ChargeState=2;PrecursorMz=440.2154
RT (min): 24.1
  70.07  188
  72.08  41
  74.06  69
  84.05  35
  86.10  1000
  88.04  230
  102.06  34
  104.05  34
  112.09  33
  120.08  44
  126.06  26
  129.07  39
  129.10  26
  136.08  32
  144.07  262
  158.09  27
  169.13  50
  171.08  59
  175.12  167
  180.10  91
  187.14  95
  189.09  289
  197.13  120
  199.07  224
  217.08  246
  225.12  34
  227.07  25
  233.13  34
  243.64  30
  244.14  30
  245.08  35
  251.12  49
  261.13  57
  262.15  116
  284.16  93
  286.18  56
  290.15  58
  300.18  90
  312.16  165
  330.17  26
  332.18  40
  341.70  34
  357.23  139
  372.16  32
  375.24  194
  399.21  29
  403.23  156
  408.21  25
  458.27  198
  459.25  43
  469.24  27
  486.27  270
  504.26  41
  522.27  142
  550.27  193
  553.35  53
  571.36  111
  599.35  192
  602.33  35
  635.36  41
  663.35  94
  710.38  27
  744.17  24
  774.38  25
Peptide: DTLM[Oxidation]IS[Formyl]R
How sure: 85%
Elemental formula: C35H62N10O14S; Calculated monoisotopic mass: 878.4168 Da; Precursor error: -0.6 ppm; Share of listed intensity explained: 57%; Bond coverage: 5 of 6; Measured neutral mass: 878.416 Da; Order not shown by the fragments: D1-T2
Fragment matches:
| m/z | ion |
|---|---|
| 74.06 | T immonium |
| 86.10 | L/I immonium |
| 88.04 | a1 |
| 104.05 | M immonium |
| 112.09 | R-NH3 immonium |
| 158.09 | y1-NH3 |
| 175.12 | y1 |
| 189.09 | a2 |
| 199.07 | b2-H2O |
| 217.08 | b2 |
| 233.13 | internal-LM[Oxidation]-CO |
| 261.13 | internal-LM[Oxidation] |
| 290.15 | y2 |
| 300.18 | y5-CH4SO++ |
| 312.16 | b3-H2O |
| 330.17 | b3 |
| 332.18 | y5++ |
| 403.23 | y3 |
| 486.27 | y4-CH4SO |
| 550.27 | y4 |
| 599.35 | y5-CH4SO |
| 663.35 | y5 |

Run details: Cleavage enzyme: trypsin. Tandem mass spectra were obtained on Q Exactive HF by means of HCD fragmentation.